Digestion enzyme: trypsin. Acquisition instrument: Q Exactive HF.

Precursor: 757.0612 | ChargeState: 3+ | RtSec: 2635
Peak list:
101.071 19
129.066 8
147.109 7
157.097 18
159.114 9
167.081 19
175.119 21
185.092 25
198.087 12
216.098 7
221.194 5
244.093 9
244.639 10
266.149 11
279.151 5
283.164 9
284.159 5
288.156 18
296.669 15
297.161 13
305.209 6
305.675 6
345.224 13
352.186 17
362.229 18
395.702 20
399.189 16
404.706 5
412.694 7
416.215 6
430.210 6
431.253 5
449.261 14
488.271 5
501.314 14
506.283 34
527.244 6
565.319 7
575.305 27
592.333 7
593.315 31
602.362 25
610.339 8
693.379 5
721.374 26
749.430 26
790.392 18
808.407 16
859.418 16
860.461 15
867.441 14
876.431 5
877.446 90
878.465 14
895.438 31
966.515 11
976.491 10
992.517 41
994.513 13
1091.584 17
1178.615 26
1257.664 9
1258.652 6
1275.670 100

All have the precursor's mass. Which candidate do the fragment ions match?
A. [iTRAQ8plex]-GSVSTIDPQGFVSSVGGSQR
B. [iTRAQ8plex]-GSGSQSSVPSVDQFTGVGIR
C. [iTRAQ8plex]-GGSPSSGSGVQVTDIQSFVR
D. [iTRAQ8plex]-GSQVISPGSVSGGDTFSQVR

B

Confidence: 0.99
Marked peaks: immonium Q (101.071), internal GV (157.097), internal PS-H2O (167.081), y1 (175.119), internal PS (185.092), internal SQ-H2O (198.087), internal SQ (216.098), internal DQ (244.093), internal SVP-H2O (266.149), internal SVP (284.159), y3 (345.224), b1 (362.229), internal PSVD (399.189), b2-H2O (431.253), b2 (449.261), b3-H2O (488.271), y5 (501.314), b3 (506.283), internal PSVDQ (527.244), b4-H2O (575.305), b4 (593.315), y6 (602.362), a5 (693.379), b5 (721.374), y7 (749.430), b6-H2O (790.392), b6 (808.407), y8-NH3 (860.461), a7 (867.441), b7-H2O (877.446), b7 (895.438), a8 (966.515), b8-H2O (976.491), y9 (992.517), b8 (994.513), b9 (1091.584), b10 (1178.615), y12-H2O (1257.664), y12-NH3 (1258.652), y12 (1275.670)